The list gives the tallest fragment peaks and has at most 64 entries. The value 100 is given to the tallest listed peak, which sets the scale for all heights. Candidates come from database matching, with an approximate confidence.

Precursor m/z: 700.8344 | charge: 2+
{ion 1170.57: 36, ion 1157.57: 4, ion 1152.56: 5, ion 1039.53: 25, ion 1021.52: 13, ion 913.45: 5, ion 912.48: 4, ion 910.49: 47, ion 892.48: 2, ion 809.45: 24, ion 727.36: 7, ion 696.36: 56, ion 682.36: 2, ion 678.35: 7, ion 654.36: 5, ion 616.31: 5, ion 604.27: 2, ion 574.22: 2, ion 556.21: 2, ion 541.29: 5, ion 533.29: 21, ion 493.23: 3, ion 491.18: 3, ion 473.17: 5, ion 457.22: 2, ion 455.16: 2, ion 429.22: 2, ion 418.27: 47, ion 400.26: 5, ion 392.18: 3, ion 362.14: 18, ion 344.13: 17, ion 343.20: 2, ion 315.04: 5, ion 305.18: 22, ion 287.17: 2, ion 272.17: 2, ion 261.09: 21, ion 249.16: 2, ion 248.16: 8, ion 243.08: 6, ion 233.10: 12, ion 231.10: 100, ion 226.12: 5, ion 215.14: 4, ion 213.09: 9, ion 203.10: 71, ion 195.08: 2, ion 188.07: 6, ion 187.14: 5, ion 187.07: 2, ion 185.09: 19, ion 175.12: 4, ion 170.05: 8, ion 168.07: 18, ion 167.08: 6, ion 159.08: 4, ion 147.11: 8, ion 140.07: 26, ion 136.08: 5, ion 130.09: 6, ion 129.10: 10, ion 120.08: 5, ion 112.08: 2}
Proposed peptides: {"TEMETIYDLGTK": "99%"}
Chemical formula: C60H97N13O23S; Monoisotopic mass: 1399.6541 Da; Error: +0.1 ppm; Protein match: RuvB-like 2 (RUVBL2, Q9Y230); Protein's organism: Homo sapiens; Order taken from the database: T1-E2
Ions assigned: y1-H2O+ 129.10; y1-NH3+ 130.09; immonium Y 136.08; y1+ 147.11; internal-GT 159.08; internal-TI-CO 187.14; a2+ 203.10; b2-H2O+ 213.09; internal-TI 215.14; b2+ 231.10; internal-EM-CO 233.10; internal-EM-H2O 243.08; y2+ 248.16; internal-EM 261.09; y3-H2O+ 287.17; y3+ 305.18; b3-H2O+ 344.13; b3+ 362.14; internal-IYD 392.18; y4-H2O+ 400.26; y4+ 418.27; b4-H2O+ 473.17; b4+ 491.18; internal-TIYD 493.23; y5+ 533.29; b5-H2O+ 574.22; y6-H2O+ 678.35; y6+ 696.36; y7+ 809.45; y8-H2O+ 892.48; y8+ 910.49; y9-H2O+ 1021.52; y9+ 1039.53; y10-H2O+ 1152.56; y10+ 1170.57

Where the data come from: Biological source: Homo sapiens. Ions fragmented via HCD.